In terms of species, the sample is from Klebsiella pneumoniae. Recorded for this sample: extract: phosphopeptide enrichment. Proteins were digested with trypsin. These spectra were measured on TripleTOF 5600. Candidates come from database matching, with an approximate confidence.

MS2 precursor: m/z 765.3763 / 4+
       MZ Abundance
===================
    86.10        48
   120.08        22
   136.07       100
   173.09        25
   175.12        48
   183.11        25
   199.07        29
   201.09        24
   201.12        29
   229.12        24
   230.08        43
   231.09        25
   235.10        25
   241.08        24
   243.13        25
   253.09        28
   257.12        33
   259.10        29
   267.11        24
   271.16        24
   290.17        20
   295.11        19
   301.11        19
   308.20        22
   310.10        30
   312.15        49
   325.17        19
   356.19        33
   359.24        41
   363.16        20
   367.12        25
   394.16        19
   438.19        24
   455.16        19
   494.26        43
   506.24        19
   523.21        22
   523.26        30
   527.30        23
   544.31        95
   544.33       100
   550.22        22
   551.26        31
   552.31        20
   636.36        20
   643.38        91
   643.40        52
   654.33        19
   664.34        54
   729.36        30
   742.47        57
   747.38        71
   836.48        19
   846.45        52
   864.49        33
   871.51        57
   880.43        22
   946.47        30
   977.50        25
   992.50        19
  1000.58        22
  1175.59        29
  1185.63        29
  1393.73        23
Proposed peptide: AGIDHGLTVIDTAEMYADGGAEEVVGQAIR (prob. 90%)
Elemental formula: C130H208N36O47S
Theoretical neutral mass: 3057.4713 Da
Precursor error: +1.6 ppm
Cleavages seen: 10 of 29
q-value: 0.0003
Order taken from the database: A1-G2, I3-G6, T8-D18, G19-E22, G26-Q27, A28-I29
Matched peaks:
  175.12 y1
  359.24 y3
  544.33 y5
  643.38 y6
  742.47 y7
  871.51 y8
  1185.63 y12
  977.50 y28³⁺
  551.26 b6
  664.34 b7
  527.30 y5-NH3
  747.38 b8-H2O
  846.45 b9-H2O
  1175.59 b12-H2O
  86.10 imm L/I